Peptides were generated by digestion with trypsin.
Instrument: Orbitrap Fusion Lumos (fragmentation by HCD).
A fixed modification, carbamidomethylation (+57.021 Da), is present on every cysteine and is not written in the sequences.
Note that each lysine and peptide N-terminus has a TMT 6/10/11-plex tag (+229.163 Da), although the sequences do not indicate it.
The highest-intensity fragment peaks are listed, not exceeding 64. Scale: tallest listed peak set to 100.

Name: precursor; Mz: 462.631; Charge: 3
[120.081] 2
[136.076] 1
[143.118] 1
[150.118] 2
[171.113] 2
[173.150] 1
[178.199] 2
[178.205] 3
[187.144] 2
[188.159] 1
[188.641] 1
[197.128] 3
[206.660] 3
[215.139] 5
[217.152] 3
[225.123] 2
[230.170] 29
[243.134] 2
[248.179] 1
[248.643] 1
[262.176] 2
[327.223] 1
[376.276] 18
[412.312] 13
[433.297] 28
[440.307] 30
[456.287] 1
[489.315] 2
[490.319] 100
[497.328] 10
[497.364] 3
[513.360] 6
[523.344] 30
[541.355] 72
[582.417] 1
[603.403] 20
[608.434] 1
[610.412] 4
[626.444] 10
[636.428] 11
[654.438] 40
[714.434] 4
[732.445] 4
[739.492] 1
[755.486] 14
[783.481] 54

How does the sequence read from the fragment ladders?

The 3+ precursor ion, m/z 462.631, has neutral mass 1384.871 Da.

In the y series, reading runs from the C-terminus and begins at water plus a proton (19.018):
y1 376.276: +357.258 = K(+229.16)
y2 433.297: +57.021 = G
y3 490.319: +57.022 = G
y4 603.403: +113.084 = L/I
y5 732.445: +129.042 = E
From the end of the y ladder to the whole peptide (MH+): 653.43 = unidentified residues

b ladder, read from the N-terminal end, beginning with a proton (1.007):
b1 327.223: +326.216 = P with the terminal +229.16
b2 440.307: +113.084 = L/I
b3 541.355: +101.048 = T
b4 654.438: +113.083 = L/I
b5 783.481: +129.043 = E

The peptide that matches is PITLELGGK, with a calculated mass of 1384.870 Da. The mass differences alone cannot distinguish L from I.

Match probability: 99%
Peak annotations: 376.276 (y1), 188.641 (y1²⁺), 433.297 (y2), 217.152 (y2²⁺), 490.319 (y3), 603.403 (y4), 732.445 (y5), 327.223 (b1), 440.307 (b2), 541.355 (b3), 654.438 (b4), 783.481 (b5), 714.434 (y5-H2O), 523.344 (b3-H2O), 636.428 (b4-H2O), 412.312 (a2), 513.360 (a3), 626.444 (a4), 755.486 (a5), 143.118 (internal LG-CO), 171.113 (internal LG), 187.144 (internal IT-CO), 197.128 (internal IT-H2O), 215.139 (internal IT), 225.123 (internal LE-H2O), 243.134 (internal LE), 230.170 (cleaved tag)